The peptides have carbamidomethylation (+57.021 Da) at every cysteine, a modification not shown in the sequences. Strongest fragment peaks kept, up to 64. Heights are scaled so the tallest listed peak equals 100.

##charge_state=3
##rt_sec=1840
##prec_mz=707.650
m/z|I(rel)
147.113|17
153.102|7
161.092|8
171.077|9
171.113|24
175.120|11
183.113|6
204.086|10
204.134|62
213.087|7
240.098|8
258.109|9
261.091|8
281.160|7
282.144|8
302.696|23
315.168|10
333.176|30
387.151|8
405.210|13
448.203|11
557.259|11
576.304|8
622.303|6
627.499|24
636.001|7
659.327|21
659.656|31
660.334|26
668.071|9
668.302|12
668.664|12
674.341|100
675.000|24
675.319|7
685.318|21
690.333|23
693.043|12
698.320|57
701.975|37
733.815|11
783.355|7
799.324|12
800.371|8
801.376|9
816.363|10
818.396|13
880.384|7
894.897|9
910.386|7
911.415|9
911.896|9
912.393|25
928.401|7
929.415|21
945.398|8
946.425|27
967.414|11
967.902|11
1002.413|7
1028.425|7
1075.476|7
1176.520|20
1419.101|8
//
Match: [+42.0106]-KQEEQMETEQQNKDEGK
Estimated confidence: 99%
Next best: none
Elemental formula: C84H137N25O37S | Calculated mass: 2119.9328 Da | Bonds covered: 13 of 16
Ions assigned: 147.113 [y_1] | 171.113 [b_1] | 204.134 [y_2] | 281.160 [b_2-H2O] | 282.144 [b_2-NH3] | 315.168 [y_3-H2O] | 333.176 [y_3] | 387.151 [int QEE] | 448.203 [y_4] | 557.259 [b_4] | 576.304 [y_5] | 668.302 [b_5-NH3] | 685.318 [b_5] | 690.333 [y_6] | 701.975 [parent-NH3³⁺] | 799.324 [b_6-NH3] | 801.376 [y_7-NH3] | 816.363 [b_6] | 818.396 [y_7] | 894.897 [b_14²⁺] | 911.896 [y_15²⁺] | 929.415 [y_8-NH3] | 945.398 [b_7] | 967.414 [y_16-NH3²⁺] | 1028.425 [b_8-H2O]

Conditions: Species: Homo sapiens. The sample: strain: OVISE; material: cultured cells; genotype: ARID1A mutant with tet-inducible wild-type ARID1A; treatment: doxycycline (ARID1A induction); dose: 1 µg/ml; time: 96 h; medium: RPMI 1640 with 10% fetal calf serum. The digestion used trypsin. Precursor fragmentation: HCD.